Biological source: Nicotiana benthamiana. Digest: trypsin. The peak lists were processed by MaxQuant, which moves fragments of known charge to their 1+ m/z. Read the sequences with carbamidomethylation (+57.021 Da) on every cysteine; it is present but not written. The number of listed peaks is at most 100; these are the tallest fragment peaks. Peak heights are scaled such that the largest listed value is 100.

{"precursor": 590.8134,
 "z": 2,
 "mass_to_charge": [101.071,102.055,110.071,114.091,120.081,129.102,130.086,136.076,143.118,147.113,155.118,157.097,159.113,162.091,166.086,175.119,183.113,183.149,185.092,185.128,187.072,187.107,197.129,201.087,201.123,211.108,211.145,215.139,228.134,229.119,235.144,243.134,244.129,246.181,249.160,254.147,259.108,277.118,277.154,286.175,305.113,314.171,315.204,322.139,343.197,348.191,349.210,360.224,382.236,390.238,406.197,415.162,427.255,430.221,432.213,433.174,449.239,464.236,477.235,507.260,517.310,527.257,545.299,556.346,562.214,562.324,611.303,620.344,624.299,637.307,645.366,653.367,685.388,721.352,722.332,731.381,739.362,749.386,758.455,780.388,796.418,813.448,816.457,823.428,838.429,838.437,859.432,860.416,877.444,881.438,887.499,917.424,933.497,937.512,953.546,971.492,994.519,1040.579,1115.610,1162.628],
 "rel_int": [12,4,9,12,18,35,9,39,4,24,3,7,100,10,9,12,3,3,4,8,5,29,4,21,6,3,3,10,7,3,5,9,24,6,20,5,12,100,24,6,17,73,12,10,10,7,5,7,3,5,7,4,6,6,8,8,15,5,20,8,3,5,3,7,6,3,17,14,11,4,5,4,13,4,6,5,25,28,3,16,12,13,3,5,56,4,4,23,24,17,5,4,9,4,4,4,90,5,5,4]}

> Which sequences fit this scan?
SVGVVQFDTTK, secure

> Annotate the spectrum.
immonium Q = 101.071; immonium F = 120.081; y1-H2O+ = 129.102; y1-NH3+ = 130.086; y1+ = 147.113; a2+ = 159.113; b2+ = 187.107; b3+ = 244.129; a4+ = 315.204; b4+ = 343.197; y3+ = 349.210; y4+ = 464.236; y5+ = 611.303; y6-H2O+ = 721.352; y6-NH3+ = 722.332; y6+ = 739.362; y7+ = 838.429; y9+ = 994.519

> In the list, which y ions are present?
y1, y3, y4, y5, y6, y7 and y9.